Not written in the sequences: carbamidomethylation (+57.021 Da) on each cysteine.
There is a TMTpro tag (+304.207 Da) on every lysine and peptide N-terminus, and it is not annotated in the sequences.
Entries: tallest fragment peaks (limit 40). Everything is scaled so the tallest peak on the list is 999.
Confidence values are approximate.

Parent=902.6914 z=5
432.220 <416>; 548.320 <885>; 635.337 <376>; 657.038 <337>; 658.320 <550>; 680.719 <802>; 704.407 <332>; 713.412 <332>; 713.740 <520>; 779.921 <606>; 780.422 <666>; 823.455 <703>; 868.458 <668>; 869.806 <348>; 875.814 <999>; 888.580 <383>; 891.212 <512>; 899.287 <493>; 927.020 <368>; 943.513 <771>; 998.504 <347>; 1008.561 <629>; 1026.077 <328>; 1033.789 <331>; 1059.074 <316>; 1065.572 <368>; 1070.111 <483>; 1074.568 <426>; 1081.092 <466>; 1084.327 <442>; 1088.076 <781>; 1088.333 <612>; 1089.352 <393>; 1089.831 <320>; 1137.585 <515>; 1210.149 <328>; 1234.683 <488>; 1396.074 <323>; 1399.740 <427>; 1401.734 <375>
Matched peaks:
  548.320 b7+++
  680.719 b11+++
  943.513 y13++
  868.458 y7+
  780.422 y10++ iso1
  779.921 y10++
  658.320 y5+
  713.740 b12+++
  899.287 prec-NH3^5
  1070.111 b12++
  432.220 y3+
  657.038 b10+++
Proposed sequence: DGGDKKEPTQAVVEEQVLDKEEPLPEEQR
Reliability: 90%
Other contenders: none found
Elemental formula: C171[13C]28H326N42[15N]8O66 | Calculated monoisotopic mass: 4508.4392 Da | Share of listed intensity explained: 36% | Protein's organism: Homo sapiens | Order taken from the database: D1-E7, P8-Q10, V13-Q16, V17-D19, K20-E22, P23-L24, P25-E26, E27-R29

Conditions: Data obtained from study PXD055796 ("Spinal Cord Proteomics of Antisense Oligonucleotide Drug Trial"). Species: Homo sapiens. The sample: run type: fraction series; material: spinal cord tissue; extract: high-pH reversed-phase peptide fraction; fraction: 56. Digestion: trypsin. Fragment spectra were generated by HCD and measured on Orbitrap Astral.